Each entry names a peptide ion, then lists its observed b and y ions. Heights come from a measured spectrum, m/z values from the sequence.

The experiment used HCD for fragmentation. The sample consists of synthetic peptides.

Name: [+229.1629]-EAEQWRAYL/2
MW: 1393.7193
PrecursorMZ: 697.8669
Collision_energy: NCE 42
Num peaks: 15
132.102 4 y1
295.165 14 y2
359.213 49 b1
430.250 30 b2
515.269 37 b6(2+)
522.303 10 y4
550.788 5 b7(2+)
559.292 77 b3
632.320 5 b8(2+)
687.351 100 b4
708.383 8 y5
836.441 20 y6
873.430 22 b5
965.484 6 y7
1036.521 29 y8

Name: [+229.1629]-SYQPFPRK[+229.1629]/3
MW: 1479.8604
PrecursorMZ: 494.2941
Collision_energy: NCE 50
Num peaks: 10
315.218 2 y3(2+)
317.202 82 b1
376.276 60 y1
480.266 100 b2
608.324 77 b3
629.430 3 y3
705.377 4 b4
776.498 1 y4
852.445 3 b5
873.551 5 y5

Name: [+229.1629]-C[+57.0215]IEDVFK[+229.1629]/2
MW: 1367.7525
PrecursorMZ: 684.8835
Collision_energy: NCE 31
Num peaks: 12
376.276 38 y1
390.201 47 b1
503.285 22 b2
523.344 34 y2
622.413 84 y3
632.328 27 b3
737.440 28 y4
747.354 100 b4
846.423 30 b5
866.482 35 y5
979.566 40 y6
993.491 22 b6

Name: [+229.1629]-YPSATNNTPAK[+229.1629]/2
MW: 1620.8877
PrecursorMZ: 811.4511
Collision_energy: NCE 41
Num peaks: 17
376.276 52 y1
393.234 68 b1
447.313 9 y2
490.286 5 b2
544.366 100 y3
577.318 14 b3
645.413 16 y4
648.355 12 b4
749.403 7 b5
759.456 8 y5
863.446 9 b6
873.499 6 y6
974.547 5 y7
977.489 15 b7
1078.537 6 b8
1132.616 4 y9
1229.669 13 y10

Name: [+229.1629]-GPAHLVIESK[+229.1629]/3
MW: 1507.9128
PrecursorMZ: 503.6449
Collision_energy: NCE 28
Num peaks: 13
296.679 87 y3(2+)
353.221 100 y4(2+)
376.276 8 y1
402.755 70 y5(2+)
455.282 15 b3
459.297 17 y6(2+)
463.308 31 y2
523.813 13 b8(2+)
567.329 2 b9(2+)
592.340 57 b4
705.424 51 b5
804.493 23 b6
917.577 3 b7

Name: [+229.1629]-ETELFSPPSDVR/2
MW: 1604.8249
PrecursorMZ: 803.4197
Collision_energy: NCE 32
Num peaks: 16
175.119 14 y1
274.187 100 y2
359.213 13 b1
460.260 5 b2
573.299 1 y5
589.303 20 b3
670.352 13 y6
702.387 19 b4
757.384 7 y7
849.456 20 b5
904.452 6 y8
936.488 28 b6
1017.536 6 y9
1146.579 3 y10
1247.627 6 y11
1332.652 16 b10

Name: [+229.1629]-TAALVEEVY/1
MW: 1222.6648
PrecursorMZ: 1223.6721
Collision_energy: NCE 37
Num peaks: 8
331.218 20 b1
402.255 40 b2
473.292 100 b3
586.376 80 b4
685.445 31 b5
814.487 32 b6
943.530 20 b7
1042.598 2 b8

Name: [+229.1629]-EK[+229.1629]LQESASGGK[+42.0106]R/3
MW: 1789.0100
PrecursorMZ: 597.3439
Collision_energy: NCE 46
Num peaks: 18
175.119 100 y1
358.739 16 b2(2+)
359.213 30 b1
415.281 12 b3(2+)
459.267 11 y4
479.310 16 b4(2+)
543.832 17 b5(2+)
546.299 14 y5
587.348 14 b6(2+)
617.337 10 y6
622.866 5 b7(2+)
666.382 3 b8(2+)
694.893 3 b9(2+)
704.369 21 y7
716.471 3 b2
833.411 12 y8
961.470 7 y9
1074.554 6 y10

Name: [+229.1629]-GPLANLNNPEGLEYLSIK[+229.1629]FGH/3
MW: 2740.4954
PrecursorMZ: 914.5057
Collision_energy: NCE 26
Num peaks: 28
156.077 29 y1
213.098 24 y2
359.216 12 y4(2+)
360.167 30 y3
415.758 6 y5(2+)
459.274 28 y6(2+)
497.328 9 b3
515.816 21 y7(2+)
568.366 17 b4
597.348 25 y8(2+)
661.869 15 y9(2+)
682.409 18 b5
717.424 45 y4
746.922 30 y11(2+)
795.493 26 b6
830.509 17 y5
859.969 60 y13(2+)
916.991 15 y14(2+)
917.541 77 y6
1023.578 100 b8
1030.625 30 y7
1087.576 11 y17(2+)
1191.675 35 b18(2+)
1193.688 29 y8
1249.674 9 b10
1265.209 15 b19(2+)
1293.720 19 b20(2+)
1322.731 18 y9

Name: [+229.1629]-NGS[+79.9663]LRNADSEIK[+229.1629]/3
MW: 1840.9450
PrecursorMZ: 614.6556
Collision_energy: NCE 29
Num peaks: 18
344.213 3 b1
376.276 22 y1
401.235 1 b2
419.213 14 b5(2+)
446.253 1 y6(2+)
476.234 5 b6(2+)
489.360 14 y2
511.753 8 b7(2+)
568.233 2 b3
569.266 27 b8(2+)
581.325 100 y8(2+)
618.402 5 y3
637.867 65 y9(2+)
677.304 3 b10(2+)
705.434 37 y4
733.846 2 b11(2+)
891.498 3 y6
1005.541 7 y7

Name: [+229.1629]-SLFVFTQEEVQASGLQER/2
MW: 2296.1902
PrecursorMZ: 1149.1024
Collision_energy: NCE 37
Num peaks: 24
175.119 26 y1
304.162 4 y2
317.202 61 b1
430.286 67 b2
432.220 3 y3
545.304 3 y4
577.355 100 b3
602.326 8 y5
676.423 63 b4
689.358 12 y6
760.395 12 y7
823.492 27 b5
888.453 14 y8
924.539 12 b6
987.522 14 y9
1052.598 6 b7
1116.564 10 y10
1181.640 4 b8
1245.607 8 y11
1310.683 7 b9
1373.666 5 y12
1474.713 9 y13
1621.782 9 y14
1720.850 5 y15

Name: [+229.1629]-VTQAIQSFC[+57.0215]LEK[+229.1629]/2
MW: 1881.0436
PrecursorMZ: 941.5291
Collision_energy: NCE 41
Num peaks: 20
329.239 76 b1
376.276 64 y1
430.286 46 b2
505.318 31 y2
558.345 93 b3
618.402 19 y3
629.382 100 b4
742.466 36 b5
778.433 22 y4
870.525 22 b6
925.501 12 y5
957.557 10 b7
1012.534 17 y6
1104.625 3 b8
1140.592 10 y7
1253.676 4 y8
1264.656 4 b9
1324.713 4 y9
1452.772 1 y10
1553.819 2 y11

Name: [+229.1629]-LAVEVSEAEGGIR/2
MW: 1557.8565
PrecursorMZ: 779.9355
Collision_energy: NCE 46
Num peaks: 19
175.119 81 y1
288.203 7 y2
343.254 100 b1
345.224 6 y3
402.246 67 y4
414.291 91 b2
513.360 40 b3
531.289 5 y5
602.326 22 y6
642.402 58 b4
731.368 4 y7
741.471 14 b5
818.400 7 y8
828.503 9 b6
917.469 9 y9
957.545 5 b7
1046.511 4 y10
1145.580 3 y11
1216.617 5 y12

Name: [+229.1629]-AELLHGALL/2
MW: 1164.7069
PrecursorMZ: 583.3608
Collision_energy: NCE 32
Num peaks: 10
245.186 4 y2
397.242 32 b5(2+)
425.753 94 b6(2+)
430.250 4 b2
461.271 100 b7(2+)
510.303 4 y5
517.813 23 b8(2+)
543.334 11 b3
656.418 28 b4
793.477 3 b5